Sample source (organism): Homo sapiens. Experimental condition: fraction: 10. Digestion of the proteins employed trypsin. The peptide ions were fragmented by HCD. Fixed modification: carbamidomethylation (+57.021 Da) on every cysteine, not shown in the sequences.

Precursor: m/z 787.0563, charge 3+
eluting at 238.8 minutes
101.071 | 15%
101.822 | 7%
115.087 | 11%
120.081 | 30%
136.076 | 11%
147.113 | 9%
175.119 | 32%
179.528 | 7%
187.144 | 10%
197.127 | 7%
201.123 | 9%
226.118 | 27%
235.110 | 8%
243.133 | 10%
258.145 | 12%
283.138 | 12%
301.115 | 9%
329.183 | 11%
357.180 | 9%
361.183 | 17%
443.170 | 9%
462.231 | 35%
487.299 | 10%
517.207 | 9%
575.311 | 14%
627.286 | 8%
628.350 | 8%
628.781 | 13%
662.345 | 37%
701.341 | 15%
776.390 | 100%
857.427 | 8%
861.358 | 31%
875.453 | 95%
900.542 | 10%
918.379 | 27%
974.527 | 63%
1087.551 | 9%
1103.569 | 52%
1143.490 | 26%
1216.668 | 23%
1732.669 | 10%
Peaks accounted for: 101.071 immonium Q, 175.119 y1, 201.123 internal SI, 226.118 internal PQ, 243.133 internal LE, 258.145 a3, 283.138 internal GPQ, 329.183 a4, 357.180 b4, 361.183 y3, 443.170 internal CGPQ, 462.231 y4, 517.207 b5, 575.311 y5, 662.345 y6, 776.390 y7, 861.358 b8, 875.453 y8, 918.379 b9, 974.527 y9, 1103.569 y10, 1143.490 b11
Proposed peptides:
#1 N(+0.98)GLACLACGPQLEVVNSITGER - confident, 99%
Modifications: deamidation on N1
Molecular formula: C97H163N29O35S2
Theoretical neutral mass: 2358.1308 Da
Precursor error: +6.9 ppm
Share of listed intensity explained: 75%
Bond coverage: 14 of 21
From protein: Protein ELYS (AHCTF1, Q8WYP5)
Neutral mass: 2358.147 Da
Residues whose order the peaks leave open: N1-A4, L6-C8, P10-Q11, G20-E21